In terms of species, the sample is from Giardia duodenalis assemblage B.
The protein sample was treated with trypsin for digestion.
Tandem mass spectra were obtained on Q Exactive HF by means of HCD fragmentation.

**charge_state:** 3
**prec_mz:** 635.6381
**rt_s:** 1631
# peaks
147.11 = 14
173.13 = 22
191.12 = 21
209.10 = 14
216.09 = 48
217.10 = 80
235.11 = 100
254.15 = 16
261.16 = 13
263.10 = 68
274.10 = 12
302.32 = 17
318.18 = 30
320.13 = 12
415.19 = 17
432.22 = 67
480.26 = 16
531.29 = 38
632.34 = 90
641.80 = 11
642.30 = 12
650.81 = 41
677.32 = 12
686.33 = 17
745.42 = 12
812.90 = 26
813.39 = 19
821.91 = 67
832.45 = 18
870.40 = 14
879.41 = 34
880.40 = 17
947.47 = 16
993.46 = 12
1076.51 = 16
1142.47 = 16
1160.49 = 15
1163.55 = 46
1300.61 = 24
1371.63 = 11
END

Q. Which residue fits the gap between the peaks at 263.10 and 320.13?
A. A gap of 57.03 fits glycine (G), residue mass 57.02.

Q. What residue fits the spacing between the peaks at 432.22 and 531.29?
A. The residue mass of valine (V) is 99.07, which matches the gap of 99.07.

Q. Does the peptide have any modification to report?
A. None to report.

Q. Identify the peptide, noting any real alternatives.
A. FDGTIAHSEDSITVNGNK [almost certain]

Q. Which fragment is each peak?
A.
| m/z | ion |
|---|---|
| 147.11 | y1 +K |
| 261.16 | y2 +N |
| 318.18 | y3 +G |
| 432.22 | y4 +N |
| 531.29 | y5 +V |
| 632.34 | y6 +T |
| 745.42 | y7 +I |
| 832.45 | y8 +S |
| 947.47 | y9 +D |
| 1076.51 | y10 +E |
| 1163.55 | y11 +S |
| 1300.61 | y12 +H |
| 650.81 | y12^2 |
| 1371.63 | y13 +A |
| 686.33 | y13^2 |
| 821.91 | y16^2 +GTI |
| 879.41 | y17^2 +D |
| 263.10 | b2 +FD |
| 320.13 | b3 +G |
| 415.19 | b8^2 |
| 1160.49 | b11 +EDS |
| 641.80 | y12-H2O^2 |
| 642.30 | y12-NH3^2 |
| 677.32 | y13-H2O^2 |
| 812.90 | y16-H2O^2 |
| 813.39 | y16-NH3^2 |
| 870.40 | y17-H2O^2 |
| 1142.47 | b11-H2O |
| 235.11 | a2 |
| 209.10 | int. AH |
| 274.10 | int. DGT |

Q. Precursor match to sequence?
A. The m/z should be 635.6377 in theory, so the error is +0.7 ppm.

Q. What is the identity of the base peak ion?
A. The identity of the m/z 235.11 peak is a2: the first 2 residues (FD), charge 1+, minus CO.